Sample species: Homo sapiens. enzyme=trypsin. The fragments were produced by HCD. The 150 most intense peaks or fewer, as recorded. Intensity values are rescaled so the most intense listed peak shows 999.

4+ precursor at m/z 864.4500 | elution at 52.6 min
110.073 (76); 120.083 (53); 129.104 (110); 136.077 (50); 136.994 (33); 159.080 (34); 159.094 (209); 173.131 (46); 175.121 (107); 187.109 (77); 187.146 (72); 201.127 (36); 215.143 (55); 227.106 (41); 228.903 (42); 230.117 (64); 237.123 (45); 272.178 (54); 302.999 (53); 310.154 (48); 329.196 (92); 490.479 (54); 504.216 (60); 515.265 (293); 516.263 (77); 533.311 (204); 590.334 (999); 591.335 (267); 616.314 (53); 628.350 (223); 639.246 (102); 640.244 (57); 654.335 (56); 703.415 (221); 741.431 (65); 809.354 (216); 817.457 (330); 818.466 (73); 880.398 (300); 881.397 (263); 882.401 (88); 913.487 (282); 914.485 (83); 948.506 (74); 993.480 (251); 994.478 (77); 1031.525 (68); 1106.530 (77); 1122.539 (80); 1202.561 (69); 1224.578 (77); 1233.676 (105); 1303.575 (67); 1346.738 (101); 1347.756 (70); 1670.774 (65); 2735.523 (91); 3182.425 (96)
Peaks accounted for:
ion	m/z
y1 +R	175.121
y5	533.311
y6 +G	590.334
y7 +L	703.415
y8 +N	817.457
y9 +M	948.506
b3 +TAH	310.154
b12	1346.738
int(TV-CO)	173.131
int(LT-CO)	187.146
int(TV)	201.127
int(LT)	215.143
int(QT)	230.117
Imm-H	110.073
Imm-Y	136.077
Imm-W	159.094
y6 iso1	591.335
y8 iso1	818.466
Assignment: TAHYKLTSTVMLWLQTN[Deamidated]KSGSGTMNLGGSLTR, 50% / TAHYKLTSTVMLWLQ[Deamidated]TNKSGSGTMNLGGSLTR, 25% / TAHYKLTSTVMLWLQTNKSGSGTMNLGGSLTR with an M+1 precursor, 15%
Protein: F-actin-capping protein subunit beta (CAPZB, P47756)